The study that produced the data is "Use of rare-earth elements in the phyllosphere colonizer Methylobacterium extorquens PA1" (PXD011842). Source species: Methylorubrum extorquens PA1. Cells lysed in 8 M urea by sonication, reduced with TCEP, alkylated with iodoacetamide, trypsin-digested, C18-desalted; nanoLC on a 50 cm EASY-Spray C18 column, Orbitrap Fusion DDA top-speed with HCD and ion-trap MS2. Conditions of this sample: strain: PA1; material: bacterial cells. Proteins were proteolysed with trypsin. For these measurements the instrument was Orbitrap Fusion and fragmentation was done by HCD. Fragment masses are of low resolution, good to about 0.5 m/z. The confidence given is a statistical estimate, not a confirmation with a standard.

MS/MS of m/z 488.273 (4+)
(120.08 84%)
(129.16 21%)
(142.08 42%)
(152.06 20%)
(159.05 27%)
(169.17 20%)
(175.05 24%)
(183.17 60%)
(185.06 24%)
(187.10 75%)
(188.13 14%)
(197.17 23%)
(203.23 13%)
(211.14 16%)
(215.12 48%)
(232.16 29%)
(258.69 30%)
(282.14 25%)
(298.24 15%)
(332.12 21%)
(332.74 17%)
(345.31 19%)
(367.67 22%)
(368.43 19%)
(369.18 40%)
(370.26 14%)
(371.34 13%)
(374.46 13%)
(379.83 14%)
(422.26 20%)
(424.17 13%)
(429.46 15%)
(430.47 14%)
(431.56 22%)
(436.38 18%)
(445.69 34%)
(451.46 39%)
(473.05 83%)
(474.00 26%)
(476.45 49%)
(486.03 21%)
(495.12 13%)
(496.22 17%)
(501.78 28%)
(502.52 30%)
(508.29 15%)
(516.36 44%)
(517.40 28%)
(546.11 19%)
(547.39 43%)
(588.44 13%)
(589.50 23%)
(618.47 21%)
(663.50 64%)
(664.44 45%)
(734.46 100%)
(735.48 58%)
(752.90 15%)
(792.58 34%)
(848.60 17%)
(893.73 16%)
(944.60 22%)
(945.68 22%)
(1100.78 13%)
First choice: LTTLGNHLGVPIAFFHGR (prob. 99%)
PTMs: none
Chemical formula: C91H140N26O22
Intensity explained: 44%
Bond coverage: 10 of 17
Protein match: Phosphoenolpyruvate carboxylase (ppc, A0A1S1P929)
Protein positions: 599-616
Species: Methylorubrum extorquens
Precursor neutral mass: 1949.063 Da
Order not shown by the fragments: L1-T2, T3-L4, G5-L8, G9-V10, P11-I12
Explained peaks: y1 = 175.05, y2 = 232.16, y3 = 369.18, y4 = 516.36, y4^2 = 258.69, y5 = 663.50, y6 = 734.46, y8 = 944.60, y8^2 = 473.05, y10 = 1100.78, y14^3 = 508.29, b2 = 215.12, b4 = 429.46, b2-18 = 197.17, b3-18 = 298.24, a2 = 187.10, y10^3 or y6^2 = 367.67, immonium F = 120.08, y3 13C = 370.26, y6 13C = 735.48